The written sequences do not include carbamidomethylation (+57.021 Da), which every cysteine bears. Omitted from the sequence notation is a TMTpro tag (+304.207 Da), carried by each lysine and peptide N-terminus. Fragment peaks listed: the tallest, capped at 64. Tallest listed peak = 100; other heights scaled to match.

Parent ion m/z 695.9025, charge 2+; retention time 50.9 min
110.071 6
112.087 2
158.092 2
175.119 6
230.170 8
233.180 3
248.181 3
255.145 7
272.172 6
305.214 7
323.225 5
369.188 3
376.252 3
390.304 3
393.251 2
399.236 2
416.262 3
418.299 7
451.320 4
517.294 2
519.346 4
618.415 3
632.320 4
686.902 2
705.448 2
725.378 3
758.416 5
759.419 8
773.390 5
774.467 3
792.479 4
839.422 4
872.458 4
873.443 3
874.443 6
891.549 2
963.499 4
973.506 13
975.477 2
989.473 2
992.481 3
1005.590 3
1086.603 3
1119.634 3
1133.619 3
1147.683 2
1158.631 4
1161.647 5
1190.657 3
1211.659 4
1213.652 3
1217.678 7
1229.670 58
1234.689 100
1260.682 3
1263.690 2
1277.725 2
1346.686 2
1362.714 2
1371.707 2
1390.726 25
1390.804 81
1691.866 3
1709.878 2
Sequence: LTVSSVNNPR, probability 99%
Modified residues: only the fixed ones
Theoretical neutral mass: 1389.7901 Da
Bonds covered: 9 of 9
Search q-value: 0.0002
Protein: Protein PAT1 homolog 1 (Patl1, B5DF93)
Residues: 485-494
Observed mass: 1389.790 Da
Assigned peaks: {"112.087": "imm. R-NH3", "158.092": "y1-NH3", "175.119": "y1", "255.145": "y2-NH3", "272.172": "y2", "305.214": "cleaved tag", "369.188": "y3-NH3", "390.304": "a1", "418.299": "b1", "519.346": "b2", "618.415": "b3", "686.902": "prec-H2O++", "705.448": "b4", "773.390": "y7", "774.467": "b5-H2O", "792.479": "b5", "872.458": "y8", "891.549": "b6", "973.506": "y9", "1005.590": "b7", "1119.634": "b8", "1390.804": "prec"}

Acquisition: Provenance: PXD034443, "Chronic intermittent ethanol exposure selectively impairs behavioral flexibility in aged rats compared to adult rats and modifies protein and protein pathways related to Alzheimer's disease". The sample originates from Rattus norvegicus. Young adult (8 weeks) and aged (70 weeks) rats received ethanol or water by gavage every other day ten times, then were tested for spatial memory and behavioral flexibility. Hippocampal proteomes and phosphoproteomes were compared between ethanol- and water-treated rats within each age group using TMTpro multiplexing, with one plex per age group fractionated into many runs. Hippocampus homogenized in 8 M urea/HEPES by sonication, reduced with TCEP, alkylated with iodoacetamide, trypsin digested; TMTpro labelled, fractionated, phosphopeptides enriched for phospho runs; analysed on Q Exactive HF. Experimental condition: material: hippocampus; time: young adult (8 weeks old at start); tmt mix: ethanol gavage and water gavage rats; fraction: 8. Digest: trypsin. Acquired on Q Exactive HF.